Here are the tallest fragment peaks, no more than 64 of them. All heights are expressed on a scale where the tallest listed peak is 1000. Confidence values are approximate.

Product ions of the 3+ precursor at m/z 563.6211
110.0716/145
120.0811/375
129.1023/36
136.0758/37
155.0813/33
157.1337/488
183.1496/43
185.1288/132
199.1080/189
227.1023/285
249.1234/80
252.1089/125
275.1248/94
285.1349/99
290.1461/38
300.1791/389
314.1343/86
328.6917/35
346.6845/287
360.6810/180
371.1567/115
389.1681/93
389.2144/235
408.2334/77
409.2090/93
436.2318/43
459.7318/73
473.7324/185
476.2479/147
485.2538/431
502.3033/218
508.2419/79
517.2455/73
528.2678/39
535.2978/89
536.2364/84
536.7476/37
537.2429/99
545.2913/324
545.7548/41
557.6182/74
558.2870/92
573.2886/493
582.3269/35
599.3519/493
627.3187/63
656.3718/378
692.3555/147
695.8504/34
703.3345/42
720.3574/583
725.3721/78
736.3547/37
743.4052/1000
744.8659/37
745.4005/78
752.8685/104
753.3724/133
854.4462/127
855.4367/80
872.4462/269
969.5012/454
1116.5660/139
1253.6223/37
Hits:
1) ALNHHFPESGPIVRD (prob. 99%)
Modified residues: none | Elemental formula: C75H113N23O22 | Share of listed intensity explained: 87% | Bond coverage: 12 of 14 | From protein: TERF1-interacting nuclear factor 2 (TINF2, Q9BSI4) | Organism: Homo sapiens
What each peak is: 743.4052 y7 | 720.3574 b6 | 573.2886 b5 | 599.3519 y5 | 157.1337 a2 | 969.5012 y9 | 485.2538 y9^2 | 300.1791 y5^2 | 656.3718 y6 | 120.0811 imm. F | 545.2913 a5 | 227.1023 int(PE) | 872.4462 y8 | 389.2144 y3 | 502.3033 y4 | 199.1080 int(PE-CO) | 473.7324 b8^2 | 360.6810 b6^2 | 476.2479 y9-H2O^2 | 110.0716 imm. H | 1116.5660 y10 | 753.3724 y13^2 13C | 185.1288 b2 | 252.1089 int(NH) | 371.1567 int(PESG) | 752.8685 y13^2 | 537.2429 b10-NH3^2 | 285.1349 int(HF) | 275.1248 int(HH) | 389.1681 int(NHH) | 409.2090 b7^2 | 314.1343 int(PES) | 536.2364 int(NHHF) | 508.2419 b9-H2O^2 | 408.2334 a4 | 557.6182 precursor-H2O^3 | 517.2455 b9^2 | 627.3187 y11^2 | 436.2318 b4 | 703.3345 b6-NH3 | 545.7548 b10^2 | 290.1461 y2 | 536.7476 b10-H2O^2 | 1253.6223 y11 | 328.6917 y6^2 | 582.3269 y5-NH3 | 695.8504 y12^2 | 155.0813 int(GP)

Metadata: The sample material stems from Homo sapiens. The technique used to fragment the peptides was HCD.